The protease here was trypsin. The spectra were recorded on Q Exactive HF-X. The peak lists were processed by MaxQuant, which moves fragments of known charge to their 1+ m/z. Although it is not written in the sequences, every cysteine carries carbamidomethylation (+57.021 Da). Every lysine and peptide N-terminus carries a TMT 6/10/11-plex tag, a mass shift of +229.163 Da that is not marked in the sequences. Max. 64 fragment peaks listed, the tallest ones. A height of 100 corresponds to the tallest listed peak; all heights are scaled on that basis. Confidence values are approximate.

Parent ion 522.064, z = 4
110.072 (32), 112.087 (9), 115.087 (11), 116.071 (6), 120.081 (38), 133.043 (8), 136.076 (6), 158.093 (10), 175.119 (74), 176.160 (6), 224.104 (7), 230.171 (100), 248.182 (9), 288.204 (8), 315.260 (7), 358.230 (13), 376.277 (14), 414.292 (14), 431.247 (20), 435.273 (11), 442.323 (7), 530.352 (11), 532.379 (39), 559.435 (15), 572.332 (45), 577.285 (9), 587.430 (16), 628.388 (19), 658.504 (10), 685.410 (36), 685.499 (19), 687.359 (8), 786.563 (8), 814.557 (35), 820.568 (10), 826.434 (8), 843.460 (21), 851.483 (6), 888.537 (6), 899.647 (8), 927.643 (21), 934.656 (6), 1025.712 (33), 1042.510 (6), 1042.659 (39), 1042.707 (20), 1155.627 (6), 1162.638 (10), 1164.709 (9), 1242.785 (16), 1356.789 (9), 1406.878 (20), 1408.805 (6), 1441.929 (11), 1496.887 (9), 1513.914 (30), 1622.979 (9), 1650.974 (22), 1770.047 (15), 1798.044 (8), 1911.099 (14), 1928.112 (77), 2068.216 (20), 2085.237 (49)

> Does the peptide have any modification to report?
Negative.

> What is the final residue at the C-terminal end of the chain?
It is arginine (R).

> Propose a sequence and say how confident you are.
KVQLVTDRDHFIR
How sure: 0.99

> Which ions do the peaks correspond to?
y1 at 175.12, y2 at 288.20, y3 at 435.27, y4 at 572.33, y5 at 687.36, y6 at 843.46, b1 at 587.43, b3 at 814.56, b4 at 927.64, b7 at 1242.79, b9 at 1513.91, b10 at 1650.97, b11 at 1798.04, y1-NH3 at 158.09, y6-NH3 at 826.43, y8-NH3 at 1042.51, b9-NH3 at 1496.89, a1 at 559.44, a2 at 658.50, a3 at 786.56, a4 at 899.65, a10 at 1622.98, a11 at 1770.05, parent at 2085.24, immonium H at 110.07, immonium R-NH3 at 112.09, immonium F at 120.08, intact tag at 230.17

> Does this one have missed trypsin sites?
missed=2; after K1 and R8.

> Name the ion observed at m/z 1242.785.
It is b7 at m/z 1242.785: the first 7 residues (KVQLVTD), charge 1+.

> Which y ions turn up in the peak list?
y1, y2, y3, y4, y5 and y6.